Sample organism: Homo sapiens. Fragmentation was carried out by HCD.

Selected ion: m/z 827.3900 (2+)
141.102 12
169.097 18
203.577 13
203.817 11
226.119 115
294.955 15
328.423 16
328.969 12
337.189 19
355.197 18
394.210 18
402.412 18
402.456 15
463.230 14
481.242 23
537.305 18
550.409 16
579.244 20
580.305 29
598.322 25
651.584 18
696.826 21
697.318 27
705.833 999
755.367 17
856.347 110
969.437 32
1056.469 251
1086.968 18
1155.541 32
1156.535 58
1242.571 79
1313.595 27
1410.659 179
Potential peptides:
1) GSVPASVSIYNGDMEK (0.99)
Mods: none | Molecular formula: C70H112N18O26S | Error: -3.7 ppm | Explained intensity: 89% | Bonds covered: 9 of 15 | From protein: BCL2/adenovirus E1B 19 kDa protein-interacting protein 3 (BNIP3, Q12983) | Residues: 30-45 | Taxon: Homo sapiens
Ion assignments:
141.102 12 int PA-CO
169.097 18 int PA
203.577 13 unknown
203.817 11 unknown
226.119 115 b3-H2O
294.955 15 unknown
328.423 16 unknown
328.969 12 unknown
337.189 19 unknown
355.197 18 int SVPA
394.210 18 b5-H2O
402.412 18 unknown
402.456 15 unknown
463.230 14 unknown
481.242 23 b6-H2O
537.305 18 unknown
550.409 16 unknown
579.244 20 y5
580.305 29 b7-H2O
598.322 25 b7
651.584 18 unknown
696.826 21 y13-H2O^2
697.318 27 y13-NH3^2
705.833 999 y13^2
755.367 17 y14^2
856.347 110 y7
969.437 32 y8
1056.469 251 y9
1086.968 18 unknown
1155.541 32 y10
1156.535 58 unknown
1242.571 79 y11
1313.595 27 y12
1410.659 179 y13